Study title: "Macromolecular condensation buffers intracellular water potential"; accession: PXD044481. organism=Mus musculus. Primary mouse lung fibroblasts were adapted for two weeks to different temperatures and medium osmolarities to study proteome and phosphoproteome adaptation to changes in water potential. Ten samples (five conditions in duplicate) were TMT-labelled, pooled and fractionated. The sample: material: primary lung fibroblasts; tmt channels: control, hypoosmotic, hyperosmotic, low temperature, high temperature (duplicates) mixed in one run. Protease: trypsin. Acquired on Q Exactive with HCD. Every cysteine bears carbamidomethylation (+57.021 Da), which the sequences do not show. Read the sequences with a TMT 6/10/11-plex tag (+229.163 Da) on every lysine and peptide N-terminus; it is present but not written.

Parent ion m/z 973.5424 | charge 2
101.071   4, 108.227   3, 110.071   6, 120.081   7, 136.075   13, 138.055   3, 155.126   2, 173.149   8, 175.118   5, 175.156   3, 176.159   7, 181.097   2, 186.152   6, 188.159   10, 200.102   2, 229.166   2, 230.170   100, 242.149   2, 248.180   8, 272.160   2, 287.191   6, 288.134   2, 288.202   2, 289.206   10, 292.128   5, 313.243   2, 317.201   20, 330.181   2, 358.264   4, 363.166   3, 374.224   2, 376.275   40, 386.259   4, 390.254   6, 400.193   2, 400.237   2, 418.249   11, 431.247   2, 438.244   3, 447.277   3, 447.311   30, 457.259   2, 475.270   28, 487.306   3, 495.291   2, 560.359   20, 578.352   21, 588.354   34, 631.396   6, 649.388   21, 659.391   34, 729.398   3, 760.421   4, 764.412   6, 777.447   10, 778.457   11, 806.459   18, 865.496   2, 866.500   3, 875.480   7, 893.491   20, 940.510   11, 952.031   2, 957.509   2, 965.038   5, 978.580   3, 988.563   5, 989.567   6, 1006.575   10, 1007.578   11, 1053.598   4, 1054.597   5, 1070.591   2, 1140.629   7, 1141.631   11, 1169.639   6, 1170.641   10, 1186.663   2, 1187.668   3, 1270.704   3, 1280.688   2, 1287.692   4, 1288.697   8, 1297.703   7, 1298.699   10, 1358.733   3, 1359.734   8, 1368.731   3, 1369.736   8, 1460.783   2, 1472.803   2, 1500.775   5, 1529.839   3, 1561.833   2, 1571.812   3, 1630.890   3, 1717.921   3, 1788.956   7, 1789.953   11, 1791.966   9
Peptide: STGLAFSLYQAMAK
Match confidence: 99%
Other possibilities: none found
Mods: only the fixed ones; Mass error: -2.4 ppm; Intensity explained: 72%; Backbone bonds with an ion: 13 of 13; From protein: Serpin H1 (Serpinh1, P19324); Taxon: Mus musculus; Precursor neutral mass: 1945.070 Da; Order not shown by the fragments: none
Annotated peaks: y1+ (376.275), y2+ (447.311), y3+ (578.352), y4+ (649.388), y5+ (777.447), y6+ (940.510), y7+ (1053.598), y8+ (1140.629), y9+ (1287.692), y10+ (1358.733), b1+ (317.201), b2+ (418.249), b3+ (475.270), b4+ (588.354), b5+ (659.391), b6+ (806.459), b7+ (893.491), b8+ (1006.575), b9+ (1169.639), b10+ (1297.703), b11+ (1368.731), y1-H2O+ (358.264), y5-NH3+ (760.421), b2-H2O+ (400.237), b3-H2O+ (457.259), b7-H2O+ (875.480), b8-H2O+ (988.563), a1+ (289.206), a2+ (390.254), a3+ (447.277), a4+ (560.359), a5+ (631.396), a7+ (865.496), a8+ (978.580), internal-QA (200.102), internal-GLA (242.149), internal-TGL (272.160), internal-YQ (292.128), internal-YQA (363.166), immonium Q (101.071), immonium F (120.081), immonium Y (136.075), tag ion (230.170), b8-H2O+ isotope (989.567), b8+ isotope (1007.578), y7+ isotope (1054.597), b10+ isotope (1298.699)